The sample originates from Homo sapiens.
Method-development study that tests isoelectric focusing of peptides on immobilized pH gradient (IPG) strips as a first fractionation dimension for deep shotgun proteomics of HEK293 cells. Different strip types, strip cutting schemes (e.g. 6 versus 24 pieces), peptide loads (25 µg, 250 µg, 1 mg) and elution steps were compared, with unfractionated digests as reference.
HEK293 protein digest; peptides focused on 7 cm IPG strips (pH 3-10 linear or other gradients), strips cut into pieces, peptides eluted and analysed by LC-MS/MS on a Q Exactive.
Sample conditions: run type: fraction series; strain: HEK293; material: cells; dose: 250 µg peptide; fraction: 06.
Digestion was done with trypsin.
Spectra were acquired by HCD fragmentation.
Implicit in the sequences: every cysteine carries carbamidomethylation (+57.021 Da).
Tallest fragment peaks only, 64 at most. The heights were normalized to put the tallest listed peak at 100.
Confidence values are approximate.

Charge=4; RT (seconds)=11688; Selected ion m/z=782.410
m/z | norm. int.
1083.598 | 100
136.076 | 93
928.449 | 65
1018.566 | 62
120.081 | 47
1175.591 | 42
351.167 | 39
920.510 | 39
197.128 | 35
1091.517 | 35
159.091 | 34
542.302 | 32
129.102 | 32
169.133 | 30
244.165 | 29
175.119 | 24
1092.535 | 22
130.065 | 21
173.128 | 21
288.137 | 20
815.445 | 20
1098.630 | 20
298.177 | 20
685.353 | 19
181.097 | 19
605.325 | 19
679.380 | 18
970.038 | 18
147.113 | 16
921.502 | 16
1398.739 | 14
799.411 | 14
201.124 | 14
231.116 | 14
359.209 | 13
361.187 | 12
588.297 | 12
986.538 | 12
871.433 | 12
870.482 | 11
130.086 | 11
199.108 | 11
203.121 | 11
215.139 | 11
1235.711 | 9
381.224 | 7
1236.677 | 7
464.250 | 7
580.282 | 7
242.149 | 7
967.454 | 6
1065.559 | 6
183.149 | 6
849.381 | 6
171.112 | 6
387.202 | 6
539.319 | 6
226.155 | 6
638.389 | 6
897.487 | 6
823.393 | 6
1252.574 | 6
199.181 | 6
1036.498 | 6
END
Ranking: {"KQDLEAWGYPVTLQVYHGLLSFTVHPK": 0.99}
Explained intensity: 58% | Order taken from the database: K1-A6, T12-V15, Y16-H17, G18-L20, S21-V24
Fragment ions:
  120.081 b2-H2O++
  129.102 y1-H2O+
  130.086 y1-NH3+
  136.076 imm. Y
  147.113 y1+
  159.091 imm. W
  169.133 internal PV-CO
  171.112 internal GL
  173.128 internal VT-CO
  197.128 internal PV
  201.124 internal VT
  215.139 internal TL
  226.155 y2-H2O+
  242.149 internal LQ
  244.165 y2+
  298.177 internal PVT
  381.224 y3+
  539.319 internal PVTLQ
  638.389 internal PVTLQV
  679.380 y18+++
  685.353 b6+
  815.445 y7+
  871.433 b7+
  920.510 y16++
  928.449 b8+
  970.038 y17++
  1018.566 y18++
  1091.517 b9+
  1098.630 y10+
  1398.739 y12+